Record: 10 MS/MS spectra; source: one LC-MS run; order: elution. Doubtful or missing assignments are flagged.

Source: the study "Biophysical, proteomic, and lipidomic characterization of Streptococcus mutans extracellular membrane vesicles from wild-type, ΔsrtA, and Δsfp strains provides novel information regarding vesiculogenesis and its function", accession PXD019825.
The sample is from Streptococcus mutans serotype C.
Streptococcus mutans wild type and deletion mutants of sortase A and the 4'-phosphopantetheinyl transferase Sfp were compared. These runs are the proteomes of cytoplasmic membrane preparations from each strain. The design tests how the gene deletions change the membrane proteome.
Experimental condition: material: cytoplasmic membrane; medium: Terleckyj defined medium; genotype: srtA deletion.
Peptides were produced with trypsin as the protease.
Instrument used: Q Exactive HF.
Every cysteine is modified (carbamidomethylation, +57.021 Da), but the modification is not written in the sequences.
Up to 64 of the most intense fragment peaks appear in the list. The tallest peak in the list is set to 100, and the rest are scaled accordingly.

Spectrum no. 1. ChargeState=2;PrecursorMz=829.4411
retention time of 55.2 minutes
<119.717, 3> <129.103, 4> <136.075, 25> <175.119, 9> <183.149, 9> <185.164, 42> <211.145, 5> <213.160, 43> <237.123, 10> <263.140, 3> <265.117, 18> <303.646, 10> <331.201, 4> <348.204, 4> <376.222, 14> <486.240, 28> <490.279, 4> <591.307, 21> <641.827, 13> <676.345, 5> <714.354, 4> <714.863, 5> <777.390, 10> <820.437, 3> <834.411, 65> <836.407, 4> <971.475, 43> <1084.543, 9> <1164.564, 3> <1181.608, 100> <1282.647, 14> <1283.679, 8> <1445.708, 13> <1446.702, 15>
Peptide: IVYTPLHGTGEMLAR
Est. probability: 99%
Competing matches: none close
Mods: none | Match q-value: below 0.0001 | Measured neutral mass: 1656.868 Da
Labelled peaks:
<119.717, 3>(unassigned) <129.103, 4>(unassigned) <136.075, 25>(imm(Y)) <175.119, 9>(y1) <183.149, 9>(int. PL-CO) <185.164, 42>(a2) <211.145, 5>(int. PL) <213.160, 43>(b2) <237.123, 10>(int. YT-CO) <263.140, 3>(int. VY) <265.117, 18>(int. YT) <303.646, 10>(unassigned) <331.201, 4>(unassigned) <348.204, 4>(int. PLH) <376.222, 14>(b3) <486.240, 28>(y9 2+) <490.279, 4>(y4) <591.307, 21>(y11 2+) <641.827, 13>(y12 2+) <676.345, 5>(y6) <714.354, 4>(y13-H2O 2+) <714.863, 5>(y13-NH3 2+) <777.390, 10>(y7) <820.437, 3>(precursor-H2O 2+) <834.411, 65>(y8) <836.407, 4>(unassigned) <971.475, 43>(y9) <1084.543, 9>(y10) <1164.564, 3>(y11-NH3) <1181.608, 100>(y11) <1282.647, 14>(y12) <1283.679, 8>(unassigned) <1445.708, 13>(y13) <1446.702, 15>(y13 isotope)

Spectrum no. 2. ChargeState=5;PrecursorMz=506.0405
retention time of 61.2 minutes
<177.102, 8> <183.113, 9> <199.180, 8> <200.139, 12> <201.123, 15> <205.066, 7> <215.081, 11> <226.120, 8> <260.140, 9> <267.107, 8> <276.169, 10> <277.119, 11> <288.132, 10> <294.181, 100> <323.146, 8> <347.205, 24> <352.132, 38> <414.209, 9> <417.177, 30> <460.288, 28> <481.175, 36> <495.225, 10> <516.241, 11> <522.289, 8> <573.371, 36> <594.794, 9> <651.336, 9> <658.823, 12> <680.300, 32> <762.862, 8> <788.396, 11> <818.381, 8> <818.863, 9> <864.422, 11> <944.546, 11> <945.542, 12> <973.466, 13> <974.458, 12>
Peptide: M[Oxidation]GFEVEASHHEVAIGQHEIDFK
Est. probability: 90%
Competing matches: none close
Mods: oxidation on M1 | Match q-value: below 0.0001 | Measured neutral mass: 2525.166 Da
Labelled peaks:
<177.102, 8>(unassigned) <183.113, 9>(unassigned) <199.180, 8>(unassigned) <200.139, 12>(unassigned) <201.123, 15>(unassigned) <205.066, 7>(b2) <215.081, 11>(unassigned) <226.120, 8>(unassigned) <260.140, 9>(unassigned) <267.107, 8>(unassigned) <276.169, 10>(y2-H2O) <277.119, 11>(unassigned) <288.132, 10>(b3-CH4SO) <294.181, 100>(y2) <323.146, 8>(int. GQH) <347.205, 24>(unassigned) <352.132, 38>(b3) <414.209, 9>(unassigned) <417.177, 30>(b4-CH4SO) <460.288, 28>(unassigned) <481.175, 36>(b4) <495.225, 10>(unassigned) <516.241, 11>(unassigned) <522.289, 8>(y4) <573.371, 36>(unassigned) <594.794, 9>(unassigned) <651.336, 9>(y5) <658.823, 12>(unassigned) <680.300, 32>(unassigned) <762.862, 8>(unassigned) <788.396, 11>(y6) <818.381, 8>(unassigned) <818.863, 9>(unassigned) <864.422, 11>(unassigned) <944.546, 11>(unassigned) <945.542, 12>(unassigned) <973.466, 13>(y8) <974.458, 12>(unassigned)

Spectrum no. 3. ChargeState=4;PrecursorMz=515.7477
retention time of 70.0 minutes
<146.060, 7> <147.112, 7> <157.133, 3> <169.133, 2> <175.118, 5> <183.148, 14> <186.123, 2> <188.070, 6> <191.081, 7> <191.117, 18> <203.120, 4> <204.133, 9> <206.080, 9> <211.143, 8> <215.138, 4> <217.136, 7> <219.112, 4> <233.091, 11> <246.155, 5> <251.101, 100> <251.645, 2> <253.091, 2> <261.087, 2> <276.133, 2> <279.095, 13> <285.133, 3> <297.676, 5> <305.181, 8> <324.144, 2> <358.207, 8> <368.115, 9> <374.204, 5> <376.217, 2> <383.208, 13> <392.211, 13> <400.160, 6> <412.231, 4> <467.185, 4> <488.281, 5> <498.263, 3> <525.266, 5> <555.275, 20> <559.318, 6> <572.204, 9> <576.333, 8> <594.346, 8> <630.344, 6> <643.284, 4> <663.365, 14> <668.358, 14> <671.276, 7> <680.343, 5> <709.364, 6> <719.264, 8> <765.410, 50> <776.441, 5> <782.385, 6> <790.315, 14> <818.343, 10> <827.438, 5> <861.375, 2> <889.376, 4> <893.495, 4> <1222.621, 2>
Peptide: DYAFGFHDDVKPLYSTGK
Est. probability: 99%
Competing matches: none close
Mods: none | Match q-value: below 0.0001 | Measured neutral mass: 2058.962 Da
Labelled peaks:
<146.060, 7>(unassigned) <147.112, 7>(y1) <157.133, 3>(unassigned) <169.133, 2>(unassigned) <175.118, 5>(unassigned) <183.148, 14>(int. PL-CO) <186.123, 2>(y2-H2O) <188.070, 6>(unassigned) <191.081, 7>(unassigned) <191.117, 18>(int. AF-CO) <203.120, 4>(unassigned) <204.133, 9>(y2) <206.080, 9>(unassigned) <211.143, 8>(int. PL) <215.138, 4>(unassigned) <217.136, 7>(unassigned) <219.112, 4>(int. AF) <233.091, 11>(unassigned) <246.155, 5>(unassigned) <251.101, 100>(a2) <251.645, 2>(unassigned) <253.091, 2>(int. HD) <261.087, 2>(b2-H2O) <276.133, 2>(int. AFG) <279.095, 13>(b2) <285.133, 3>(int. FH) <297.676, 5>(unassigned) <305.181, 8>(y3) <324.144, 2>(unassigned) <358.207, 8>(unassigned) <368.115, 9>(int. HDD) <374.204, 5>(y4-H2O) <376.217, 2>(unassigned) <383.208, 13>(y7 2+) <392.211, 13>(y4) <400.160, 6>(int. FHD) <412.231, 4>(unassigned) <467.185, 4>(int. HDDV) <488.281, 5>(y9-NH3 2+) <498.263, 3>(unassigned) <525.266, 5>(unassigned) <555.275, 20>(y5) <559.318, 6>(unassigned) <572.204, 9>(unassigned) <576.333, 8>(unassigned) <594.346, 8>(unassigned) <630.344, 6>(unassigned) <643.284, 4>(unassigned) <663.365, 14>(unassigned) <668.358, 14>(y6) <671.276, 7>(unassigned) <680.343, 5>(y12 2+) <709.364, 6>(unassigned) <719.264, 8>(unassigned) <765.410, 50>(y7) <776.441, 5>(unassigned) <782.385, 6>(y14 2+) <790.315, 14>(unassigned) <818.343, 10>(unassigned) <827.438, 5>(unassigned) <861.375, 2>(unassigned) <889.376, 4>(unassigned) <893.495, 4>(y8) <1222.621, 2>(y11)
Further peaks fit a co-eluting peptide: IATEAGINLSSLTQK/3 at m/z 515.95, with y3 376.217, y5 576.333, y6 663.365, y7 776.441

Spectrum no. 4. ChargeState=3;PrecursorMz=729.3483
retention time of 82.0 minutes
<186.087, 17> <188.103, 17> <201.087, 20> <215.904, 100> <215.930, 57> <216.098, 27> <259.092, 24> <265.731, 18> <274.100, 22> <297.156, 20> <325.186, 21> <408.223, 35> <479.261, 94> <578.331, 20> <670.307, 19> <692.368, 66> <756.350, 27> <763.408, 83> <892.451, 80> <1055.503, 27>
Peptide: NTVSEGVSVEEYEANVANFK
Est. probability: 90%
Competing matches: none close
Mods: none | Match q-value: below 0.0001 | Measured neutral mass: 2185.023 Da
Labelled peaks:
<186.087, 17>(int. AN) <188.103, 17>(a2) <201.087, 20>(int. EA) <215.904, 100>(unassigned) <215.930, 57>(unassigned) <216.098, 27>(b2) <259.092, 24>(int. EE) <265.731, 18>(unassigned) <274.100, 22>(int. SEG) <297.156, 20>(b3-H2O) <325.186, 21>(unassigned) <408.223, 35>(y3) <479.261, 94>(y4) <578.331, 20>(y5) <670.307, 19>(b7-NH3) <692.368, 66>(y6) <756.350, 27>(b8-H2O) <763.408, 83>(y7) <892.451, 80>(y8) <1055.503, 27>(y9)

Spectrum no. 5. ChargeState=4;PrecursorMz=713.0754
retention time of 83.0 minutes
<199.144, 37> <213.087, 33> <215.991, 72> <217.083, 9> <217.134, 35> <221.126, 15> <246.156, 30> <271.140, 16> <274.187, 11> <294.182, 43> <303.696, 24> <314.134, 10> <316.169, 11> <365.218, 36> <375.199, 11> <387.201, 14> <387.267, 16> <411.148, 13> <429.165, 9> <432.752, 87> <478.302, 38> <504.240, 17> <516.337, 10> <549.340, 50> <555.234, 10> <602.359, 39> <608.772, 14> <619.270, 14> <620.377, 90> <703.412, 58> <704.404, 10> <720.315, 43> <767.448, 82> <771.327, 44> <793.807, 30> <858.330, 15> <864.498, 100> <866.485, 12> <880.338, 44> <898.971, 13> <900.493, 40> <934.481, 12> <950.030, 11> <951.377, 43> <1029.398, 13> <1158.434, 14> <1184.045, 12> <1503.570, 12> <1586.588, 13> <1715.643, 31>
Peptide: GVNPDTDEEEERPASDDEPFAALAFK
Est. probability: 90%
Competing matches: none close
Mods: none | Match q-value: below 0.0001 | Measured neutral mass: 2848.272 Da
Labelled peaks:
<199.144, 37>(unassigned) <213.087, 33>(unassigned) <215.991, 72>(unassigned) <217.083, 9>(unassigned) <217.134, 35>(unassigned) <221.126, 15>(unassigned) <246.156, 30>(unassigned) <271.140, 16>(b3) <274.187, 11>(unassigned) <294.182, 43>(y2) <303.696, 24>(unassigned) <314.134, 10>(int. PDT) <316.169, 11>(unassigned) <365.218, 36>(y3) <375.199, 11>(unassigned) <387.201, 14>(int. PFAA) <387.267, 16>(unassigned) <411.148, 13>(unassigned) <429.165, 9>(int. PDTD) <432.752, 87>(y8 2+) <478.302, 38>(y4) <504.240, 17>(unassigned) <516.337, 10>(unassigned) <549.340, 50>(y5) <555.234, 10>(unassigned) <602.359, 39>(unassigned) <608.772, 14>(unassigned) <619.270, 14>(unassigned) <620.377, 90>(y6) <703.412, 58>(unassigned) <704.404, 10>(unassigned) <720.315, 43>(unassigned) <767.448, 82>(y7) <771.327, 44>(unassigned) <793.807, 30>(unassigned) <858.330, 15>(unassigned) <864.498, 100>(y8) <866.485, 12>(unassigned) <880.338, 44>(unassigned) <898.971, 13>(unassigned) <900.493, 40>(unassigned) <934.481, 12>(unassigned) <950.030, 11>(unassigned) <951.377, 43>(unassigned) <1029.398, 13>(unassigned) <1158.434, 14>(unassigned) <1184.045, 12>(y21 2+) <1503.570, 12>(unassigned) <1586.588, 13>(unassigned) <1715.643, 31>(unassigned)

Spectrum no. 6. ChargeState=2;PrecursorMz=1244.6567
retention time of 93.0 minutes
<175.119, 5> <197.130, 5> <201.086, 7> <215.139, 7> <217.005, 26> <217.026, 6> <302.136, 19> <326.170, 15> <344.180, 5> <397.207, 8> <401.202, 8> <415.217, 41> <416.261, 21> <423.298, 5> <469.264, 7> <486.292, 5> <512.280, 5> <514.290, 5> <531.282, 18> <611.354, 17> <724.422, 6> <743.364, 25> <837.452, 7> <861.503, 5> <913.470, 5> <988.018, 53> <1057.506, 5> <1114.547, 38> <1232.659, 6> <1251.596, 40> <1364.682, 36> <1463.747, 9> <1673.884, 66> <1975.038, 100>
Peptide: LTEAVPGFPIVLHGGSGIPDDQIR
Est. probability: 90%
Competing matches: none close
Mods: none | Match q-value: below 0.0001 | Measured neutral mass: 2487.299 Da
Labelled peaks:
<175.119, 5>(y1) <197.130, 5>(b2-H2O) <201.086, 7>(int. EA) <215.139, 7>(b2) <217.005, 26>(unassigned) <217.026, 6>(unassigned) <302.136, 19>(int. TEA) <326.170, 15>(b3-H2O) <344.180, 5>(b3) <397.207, 8>(b4-H2O) <401.202, 8>(int. TEAV) <415.217, 41>(b4) <416.261, 21>(y3) <423.298, 5>(unassigned) <469.264, 7>(unassigned) <486.292, 5>(a5) <512.280, 5>(unassigned) <514.290, 5>(b5) <531.282, 18>(y4) <611.354, 17>(int. PGFPIV) <724.422, 6>(unassigned) <743.364, 25>(y6) <837.452, 7>(y16 2+) <861.503, 5>(unassigned) <913.470, 5>(y8) <988.018, 53>(y19 2+) <1057.506, 5>(y10) <1114.547, 38>(y11) <1232.659, 6>(unassigned) <1251.596, 40>(y12) <1364.682, 36>(y13) <1463.747, 9>(y14) <1673.884, 66>(y16) <1975.038, 100>(y19)

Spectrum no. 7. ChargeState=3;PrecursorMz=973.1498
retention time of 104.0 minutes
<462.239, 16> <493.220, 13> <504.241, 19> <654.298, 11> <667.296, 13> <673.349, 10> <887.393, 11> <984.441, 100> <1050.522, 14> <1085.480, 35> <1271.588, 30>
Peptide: ILPEGYYGNIELNGLSVTPGYYNNEK
Est. probability: 90%
Competing matches: none close
Mods: none | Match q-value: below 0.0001 | Measured neutral mass: 2916.428 Da
Labelled peaks:
<462.239, 16>(unassigned) <493.220, 13>(unassigned) <504.241, 19>(y4) <654.298, 11>(unassigned) <667.296, 13>(y5) <673.349, 10>(b6) <887.393, 11>(y7) <984.441, 100>(y8) <1050.522, 14>(unassigned) <1085.480, 35>(y9) <1271.588, 30>(y11)

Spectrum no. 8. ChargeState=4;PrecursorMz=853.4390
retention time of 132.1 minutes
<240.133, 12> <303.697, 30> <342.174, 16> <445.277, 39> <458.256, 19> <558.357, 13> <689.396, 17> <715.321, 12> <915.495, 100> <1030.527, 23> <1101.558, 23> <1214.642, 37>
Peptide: QKAVDTLGEEAAAVFDAHLMVLADPEMIGQIK
Est. probability: 60%
Competing matches: none close
Measured neutral mass: 3409.727 Da
Labelled peaks:
<240.133, 12>(b2-NH3) <303.697, 30>(unassigned) <342.174, 16>(unassigned) <445.277, 39>(y4) <458.256, 19>(y8 2+) <558.357, 13>(y5) <689.396, 17>(y6) <715.321, 12>(unassigned) <915.495, 100>(y8) <1030.527, 23>(y9) <1101.558, 23>(y10) <1214.642, 37>(y11)

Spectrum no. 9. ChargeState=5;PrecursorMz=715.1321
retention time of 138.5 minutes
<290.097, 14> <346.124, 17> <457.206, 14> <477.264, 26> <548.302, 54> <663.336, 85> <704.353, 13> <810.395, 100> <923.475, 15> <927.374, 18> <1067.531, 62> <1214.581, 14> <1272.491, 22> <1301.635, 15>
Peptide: AAANESYGYTEDPIVSSDIVGMSFGSLFDATQTK
Est. probability: 90%
Competing matches: none close
Mods: none | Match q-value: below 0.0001 | Measured neutral mass: 3570.624 Da
Labelled peaks:
<290.097, 14>(int. SSD) <346.124, 17>(int. TED) <457.206, 14>(b5) <477.264, 26>(y4) <548.302, 54>(y5) <663.336, 85>(y6) <704.353, 13>(unassigned) <810.395, 100>(y7) <923.475, 15>(y8) <927.374, 18>(b9) <1067.531, 62>(y10) <1214.581, 14>(y11) <1272.491, 22>(b12) <1301.635, 15>(y12)

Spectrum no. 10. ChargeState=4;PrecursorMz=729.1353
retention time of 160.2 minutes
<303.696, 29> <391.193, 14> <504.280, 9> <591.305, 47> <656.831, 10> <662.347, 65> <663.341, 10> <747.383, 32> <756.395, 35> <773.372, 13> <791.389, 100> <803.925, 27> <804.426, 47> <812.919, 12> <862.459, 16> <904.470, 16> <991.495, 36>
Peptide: KEALEFDLVHELSIVAQSIEASLSER
Est. probability: 90%
Competing matches: none close
Mods: none | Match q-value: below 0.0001 | Measured neutral mass: 2912.512 Da
Labelled peaks:
<303.696, 29>(unassigned) <391.193, 14>(y3) <504.280, 9>(y4) <591.305, 47>(y5) <656.831, 10>(unassigned) <662.347, 65>(y6) <663.341, 10>(unassigned) <747.383, 32>(b13-H2O 2+) <756.395, 35>(b13 2+) <773.372, 13>(y7-H2O) <791.389, 100>(y7) <803.925, 27>(b14-H2O 2+) <804.426, 47>(b14-NH3 2+) <812.919, 12>(b14 2+) <862.459, 16>(b15 2+) <904.470, 16>(y8) <991.495, 36>(y9)